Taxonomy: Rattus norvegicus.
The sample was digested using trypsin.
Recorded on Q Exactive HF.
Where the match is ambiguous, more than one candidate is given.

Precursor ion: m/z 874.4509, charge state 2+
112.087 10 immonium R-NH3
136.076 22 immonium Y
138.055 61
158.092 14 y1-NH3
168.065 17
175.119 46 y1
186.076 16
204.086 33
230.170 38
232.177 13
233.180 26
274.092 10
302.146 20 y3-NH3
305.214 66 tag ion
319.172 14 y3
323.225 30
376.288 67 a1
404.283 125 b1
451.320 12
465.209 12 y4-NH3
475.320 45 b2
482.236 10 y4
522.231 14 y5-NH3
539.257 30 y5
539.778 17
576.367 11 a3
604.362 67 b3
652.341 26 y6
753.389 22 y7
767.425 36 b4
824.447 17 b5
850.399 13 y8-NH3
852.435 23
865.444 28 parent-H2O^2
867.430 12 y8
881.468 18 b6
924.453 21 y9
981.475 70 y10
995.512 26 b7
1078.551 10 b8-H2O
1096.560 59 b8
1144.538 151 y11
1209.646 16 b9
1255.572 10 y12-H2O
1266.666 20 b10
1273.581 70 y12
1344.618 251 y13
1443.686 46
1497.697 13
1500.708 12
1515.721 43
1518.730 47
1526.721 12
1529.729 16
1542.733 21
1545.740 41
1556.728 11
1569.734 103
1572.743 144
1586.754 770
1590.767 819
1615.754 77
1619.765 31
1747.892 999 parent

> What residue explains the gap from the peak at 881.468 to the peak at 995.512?
It works out to 114.044, which fits asparagine (N) (residue mass 114.043).

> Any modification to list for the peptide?
Yes, modified as follows: a TMTpro tag on the N-terminus.

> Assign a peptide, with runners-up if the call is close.
(tmtpro)-VAEYGGNTLGYGSR
Estimated probability: 99%

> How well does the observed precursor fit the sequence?
Calculated m/z: 874.4504; error: +0.6 ppm.

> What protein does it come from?
HECT domain E3 ubiquitin protein ligase 4 (Hectd4, A0A8I5ZZM0), residues 1207 to 1220.

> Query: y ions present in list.
y1, y3, y4, y5, y6, y7, y8, y9, y10, y11, y12 and y13.

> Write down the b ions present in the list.
b1, b2, b3, b4, b5, b6, b7, b8, b9 and b10.